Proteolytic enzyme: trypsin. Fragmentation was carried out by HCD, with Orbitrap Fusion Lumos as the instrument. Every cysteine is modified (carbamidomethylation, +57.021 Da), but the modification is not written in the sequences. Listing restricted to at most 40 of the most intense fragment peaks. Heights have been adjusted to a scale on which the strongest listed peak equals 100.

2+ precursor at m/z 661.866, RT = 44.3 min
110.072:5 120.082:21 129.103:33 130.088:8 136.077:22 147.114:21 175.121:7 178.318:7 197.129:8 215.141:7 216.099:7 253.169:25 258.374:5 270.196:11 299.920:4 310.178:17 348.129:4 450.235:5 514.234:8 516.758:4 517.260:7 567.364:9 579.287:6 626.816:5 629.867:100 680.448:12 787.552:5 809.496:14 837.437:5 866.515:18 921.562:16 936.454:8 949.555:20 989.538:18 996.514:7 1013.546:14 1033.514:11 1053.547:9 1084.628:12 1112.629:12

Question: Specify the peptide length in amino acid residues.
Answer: 11 residues long.

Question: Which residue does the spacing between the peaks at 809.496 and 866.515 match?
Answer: Observed difference: 57.019. Matching residue: glycine (G). Residue mass: 57.021.

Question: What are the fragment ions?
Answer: 147.114 (y1 +K); 310.178 (y2 +Y); 514.234 (y4 +GM(+15.99)); 1053.547 (y9); 270.196 (b2 +IR); 567.364 (b5 +PSL); 680.448 (b6 +I); 809.496 (b7 +E); 866.515 (b8 +G); 1013.546 (b9 +M(+15.99)); 129.103 (y1-H2O); 130.088 (y1-NH3); 450.235 (y4-CH4SO); 989.538 (y9-CH4SO); 253.169 (b2-NH3); 949.555 (b9-CH4SO); 996.514 (b9-NH3); 629.867 (p-CH4SO++); 136.077 (immonium Y)

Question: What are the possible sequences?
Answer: IRPSLIEGM(+15.99)YK
Est. probability: 99%
Alternative assignments: none

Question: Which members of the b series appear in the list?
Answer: b2, b5, b6, b7, b8 and b9.